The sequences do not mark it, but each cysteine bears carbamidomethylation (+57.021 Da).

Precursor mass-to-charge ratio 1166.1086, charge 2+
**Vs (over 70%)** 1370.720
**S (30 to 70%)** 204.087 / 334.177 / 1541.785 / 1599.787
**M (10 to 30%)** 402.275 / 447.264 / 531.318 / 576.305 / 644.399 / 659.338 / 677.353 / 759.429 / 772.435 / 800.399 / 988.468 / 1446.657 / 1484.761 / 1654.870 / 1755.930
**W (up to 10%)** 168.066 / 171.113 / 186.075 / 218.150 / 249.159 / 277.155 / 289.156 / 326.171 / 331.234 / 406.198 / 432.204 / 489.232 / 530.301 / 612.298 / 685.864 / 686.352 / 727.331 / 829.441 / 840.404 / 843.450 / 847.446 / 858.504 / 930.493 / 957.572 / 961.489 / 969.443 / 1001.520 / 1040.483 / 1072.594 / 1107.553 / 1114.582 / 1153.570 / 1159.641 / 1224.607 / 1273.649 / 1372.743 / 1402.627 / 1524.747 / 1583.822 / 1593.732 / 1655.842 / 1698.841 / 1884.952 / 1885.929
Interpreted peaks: {"y13": 1370.72, "y15": 1541.79, "b3": 334.18, "y7": 759.43, "y14": 1484.76, "b6-H2O": 659.34, "y6": 644.40, "b6": 677.35, "y5": 531.32, "b4": 447.26, "y17": 1755.93, "y16": 1654.87, "b7-H2O": 772.44, "b5": 576.31, "y4": 402.28, "int. YIE": 406.20, "y2": 218.15, "int. YI-CO": 249.16, "y8": 858.50, "y18": 1884.95, "int. YI": 277.16, "b2": 171.11, "y10": 1072.59, "y9": 957.57, "y11": 1159.64, "y3": 331.23, "int. PNSDVV": 612.30, "y15-NH3": 1524.75, "b9": 961.49, "b8-H2O": 829.44, "b8": 847.45, "y13^2": 685.86, "y12": 1273.65}
Match: AVYIETLGNPNSDVVDIEAIAK
Chance of being right: 0.50
Next best: AVYIETLGNPNSDVVDIEALAK, 0.50
The I/L forms fit the peaks equally well.

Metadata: Cleaved with trypsin.